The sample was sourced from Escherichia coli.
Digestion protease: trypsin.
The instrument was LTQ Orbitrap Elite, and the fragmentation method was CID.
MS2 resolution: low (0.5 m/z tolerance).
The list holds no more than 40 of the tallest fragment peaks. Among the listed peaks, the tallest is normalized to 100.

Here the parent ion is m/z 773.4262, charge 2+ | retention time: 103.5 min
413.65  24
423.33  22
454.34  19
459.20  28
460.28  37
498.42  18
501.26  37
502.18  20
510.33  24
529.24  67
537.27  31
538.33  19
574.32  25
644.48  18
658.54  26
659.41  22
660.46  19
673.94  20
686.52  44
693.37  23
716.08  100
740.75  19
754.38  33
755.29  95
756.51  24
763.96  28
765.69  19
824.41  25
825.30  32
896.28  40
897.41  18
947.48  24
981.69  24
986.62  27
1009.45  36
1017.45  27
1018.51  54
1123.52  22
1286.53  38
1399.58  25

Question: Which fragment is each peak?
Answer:
- 423.33: y3
- 537.27: y4
- 1017.45: y9
- 716.08: y13^2+
- 529.24: b5
- 754.38: b7
- 825.30: b8
- 896.28: b9
- 1009.45: b10
- 1123.52: b11
- 1286.53: b12
- 1399.58: b13
- 897.41: b9 isotope

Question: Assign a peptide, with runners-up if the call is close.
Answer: DRSGLPQAALNYIK
Probability correct: 99%

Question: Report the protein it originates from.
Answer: Adenylosuccinate synthetase (purA, P0A7D6), residues 388 to 401.

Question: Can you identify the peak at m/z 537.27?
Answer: m/z 537.27 is y4: the last 4 residues (NYIK), charge 1+.

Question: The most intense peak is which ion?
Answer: It is y13^2+ at m/z 716.08: the last 13 residues (RSGLPQAALNYIK), charge 2+.

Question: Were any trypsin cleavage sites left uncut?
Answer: n = 1; after R2.